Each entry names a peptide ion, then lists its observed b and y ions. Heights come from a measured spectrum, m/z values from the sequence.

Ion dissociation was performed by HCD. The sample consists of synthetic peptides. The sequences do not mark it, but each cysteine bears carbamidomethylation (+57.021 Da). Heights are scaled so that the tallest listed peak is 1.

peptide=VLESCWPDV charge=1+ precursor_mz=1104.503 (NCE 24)
330.166 0.13 (y3) / 342.202 0.01 (b3) / 429.234 0.02 (b4) / 516.245 0.33 (y4) /
589.265 0.12 (b5) / 676.276 0.13 (y5) / 763.308 0.07 (y6) / 775.344 1.00 (b6) /
872.397 0.06 (b7) / 892.351 0.04 (y7) / 987.424 0.08 (b8) / 1005.435 0.01 (y8)

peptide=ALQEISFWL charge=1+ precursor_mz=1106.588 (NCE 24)
185.128 0.08 (b2) / 313.187 0.18 (b3) / 318.181 0.09 (y2) / 442.230 1.00 (b4) /
555.314 0.90 (b5) / 642.346 0.69 (b6) / 665.366 0.18 (y5) / 789.414 0.63 (b7) /
794.408 0.15 (y6) / 922.467 0.13 (y7)

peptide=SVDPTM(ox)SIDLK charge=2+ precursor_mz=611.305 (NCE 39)
147.113 0.56 (y1) / 187.108 0.77 (b2) / 260.197 1.00 (y2) / 302.135 0.20 (b3) /
375.224 0.38 (y3) / 399.187 0.09 (b4) / 460.742 0.09 (y8^2) / 488.308 0.17 (y4) /
500.235 0.09 (b5) / 518.255 0.09 (y9^2) / 575.340 0.46 (y5) / 722.375 0.21 (y6) /
823.423 0.24 (y7) / 920.476 0.28 (y8) / 1035.503 0.12 (y9)

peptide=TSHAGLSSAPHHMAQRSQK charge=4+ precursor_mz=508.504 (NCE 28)
147.113 0.05 (y1) / 189.087 0.09 (b2) / 326.146 0.20 (b3) / 327.664 0.02 (b7^2) /
329.171 0.03 (y8^3) / 371.180 0.02 (b8^2) / 374.858 0.02 (y9^3) / 397.183 0.13 (b4) /
406.698 0.03 (b9^2) / 407.209 0.45 (y10^3) / 424.724 0.04 (y7^2) / 430.888 0.06 (y11^3) /
454.204 0.06 (b5) / 459.898 0.08 (y12^3) / 462.551 0.03 (b14^3) / 488.909 0.19 (y13^3) /
493.253 0.32 (y8^2) / 523.754 0.04 (b11^2) / 526.604 0.05 (y14^3) / 545.611 0.18 (y15^3) /
561.783 0.15 (y9^2) / 567.289 0.15 (b6) / 569.290 0.26 (y16^3) / 592.284 0.04 (b12^2) /
610.309 1.00 (y10^2) / 614.976 0.42 (y17^3) / 628.968 0.07 (b18^3) / 643.987 0.07 (y18^3) /
645.828 0.12 (y11^2) / 654.321 0.05 (b7) / 689.344 0.29 (y12^2) / 693.323 0.02 (b14^2) /
717.400 0.03 (y6) / 732.860 0.42 (y13^2) / 741.353 0.08 (b8) / 789.402 0.02 (y14^2) /
812.390 0.06 (b9) / 817.913 0.04 (y15^2) / 848.441 0.03 (y7)

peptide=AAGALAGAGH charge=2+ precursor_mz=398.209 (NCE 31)
143.081 0.22 (b2) / 156.077 1.00 (y1) / 200.103 0.27 (b3) / 213.098 0.21 (y2) /
263.143 0.03 (y6^2) / 271.140 0.13 (b4) / 284.135 0.06 (y3) / 341.157 0.25 (y4) /
384.224 0.03 (b5) / 412.194 0.28 (y5) / 512.283 0.02 (b7) / 525.278 0.11 (y6) /
596.315 0.04 (y7) / 653.337 0.08 (y8)

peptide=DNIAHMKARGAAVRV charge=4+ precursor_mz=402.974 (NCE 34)
118.086 0.24 (y1) / 230.077 0.24 (b2) / 274.187 0.04 (y2) / 353.547 0.02 (y10^3) /
364.730 0.02 (y7^2) / 373.256 0.03 (y3) / 389.201 0.09 (b11^3) / 399.233 0.92 (y11^3) /
400.248 0.30 (y8^2) / 422.912 1.00 (y12^3) / 444.293 0.02 (y4) / 460.607 0.20 (y13^3) /
464.296 0.41 (y9^2) / 498.621 0.03 (y14^3) / 529.816 0.95 (y10^2) / 572.352 0.05 (y6) /
598.346 0.32 (y11^2) / 633.864 0.25 (y12^2)

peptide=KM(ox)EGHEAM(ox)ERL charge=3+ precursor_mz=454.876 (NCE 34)
132.102 0.15 (y1) / 276.138 0.07 (b2) / 282.644 0.04 (y4^2) / 288.203 0.28 (y2) /
300.134 1.00 (b5^2) / 318.163 0.08 (y5^2) / 364.655 0.77 (b6^2) / 400.174 0.29 (b7^2) /
417.246 0.43 (y3) / 451.213 0.30 (y7^2) / 462.202 0.13 (b4) / 473.691 0.03 (b8^2) /
479.724 0.37 (y8^2) / 538.213 0.04 (b9^2) / 544.245 0.28 (y9^2) / 564.281 0.47 (y4) /
599.261 0.43 (b5) / 617.763 0.53 (y10^2) / 635.318 0.83 (y5) / 764.361 0.54 (y6) /
901.420 0.03 (y7) / 958.441 0.04 (y8)

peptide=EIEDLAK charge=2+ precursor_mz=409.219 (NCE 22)
147.113 0.18 (y1) / 218.150 0.38 (y2) / 243.134 0.04 (b2) / 288.155 0.05 (y5^2) /
331.234 0.20 (y3) / 344.697 0.04 (y6^2) / 372.177 0.01 (b3) / 446.261 0.57 (y4) /
487.203 0.01 (b4) / 575.304 1.00 (y5) / 600.288 0.01 (b5) / 671.325 0.01 (b6) /
688.388 0.02 (y6)